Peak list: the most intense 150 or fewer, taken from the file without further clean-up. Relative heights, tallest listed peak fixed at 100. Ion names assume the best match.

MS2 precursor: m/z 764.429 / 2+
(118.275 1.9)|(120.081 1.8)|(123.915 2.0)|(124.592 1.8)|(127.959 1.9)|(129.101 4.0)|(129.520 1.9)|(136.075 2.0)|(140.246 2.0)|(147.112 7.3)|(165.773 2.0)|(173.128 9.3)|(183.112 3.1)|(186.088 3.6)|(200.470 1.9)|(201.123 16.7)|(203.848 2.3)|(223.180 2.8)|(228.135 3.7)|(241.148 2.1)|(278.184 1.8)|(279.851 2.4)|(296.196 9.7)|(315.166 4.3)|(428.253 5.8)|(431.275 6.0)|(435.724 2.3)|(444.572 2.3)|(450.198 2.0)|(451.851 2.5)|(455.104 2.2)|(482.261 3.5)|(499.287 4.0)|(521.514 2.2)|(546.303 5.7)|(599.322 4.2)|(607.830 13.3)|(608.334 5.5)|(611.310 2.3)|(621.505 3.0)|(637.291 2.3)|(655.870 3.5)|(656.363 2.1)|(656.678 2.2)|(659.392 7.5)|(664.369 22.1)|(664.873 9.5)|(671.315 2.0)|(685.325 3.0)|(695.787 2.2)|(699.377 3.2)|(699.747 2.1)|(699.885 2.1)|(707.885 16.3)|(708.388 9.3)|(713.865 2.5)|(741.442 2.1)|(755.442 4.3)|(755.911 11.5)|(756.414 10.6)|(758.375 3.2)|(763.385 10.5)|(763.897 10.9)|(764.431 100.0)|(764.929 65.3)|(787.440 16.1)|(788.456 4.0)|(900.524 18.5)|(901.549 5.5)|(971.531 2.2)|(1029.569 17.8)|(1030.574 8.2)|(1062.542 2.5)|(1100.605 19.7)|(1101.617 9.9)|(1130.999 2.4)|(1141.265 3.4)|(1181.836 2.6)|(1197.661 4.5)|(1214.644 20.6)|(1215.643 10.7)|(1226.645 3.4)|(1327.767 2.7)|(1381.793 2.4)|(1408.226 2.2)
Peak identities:
prec(2+)	764.431
prec(2+) 13C	764.929
y11(2+)	664.369
y10	1214.644
y9	1100.605
y7	900.524
y8	1029.569
b2	201.123
y12(2+)	707.885
y6	787.440
y10(2+)	607.830
prec-NH3(2+)	755.911
y10 13C	1215.643
prec-NH3(2+) 13C	756.414
y9 13C	1101.617
b3-H2O	296.196
y11(2+) 13C	664.873
a2	173.128
y12(2+) 13C	708.388
y8 13C	1030.574
y5	659.392
y1	147.112
y3	431.275
b4	428.253
y4	546.303
y10(2+) 13C	608.334
int. SLN	315.166
y10-NH3(2+)	599.322
b5	499.287
y1-H2O	129.101
int. LN	228.135
int. NA	186.088
b5-NH3	482.261
y12-NH3(2+)	699.377
b2-H2O	183.112
b6-NH3	611.310
y12-NH3(2+) 13C	699.885
Proposed sequence: LSLNAELQLDRQK
Match confidence: 99%
Chemical formula: C65H114N20O22; Intensity explained: 78%; Protein match: Integrin alpha-IIb (ITGA2B, P08514); Taxon: Homo sapiens; Measured neutral mass: 1526.843 Da

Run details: Species of origin: Homo sapiens. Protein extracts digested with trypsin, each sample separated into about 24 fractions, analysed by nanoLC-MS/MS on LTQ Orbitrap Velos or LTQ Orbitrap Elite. The enzyme used for digestion was trypsin. The experiment used HCD for fragmentation.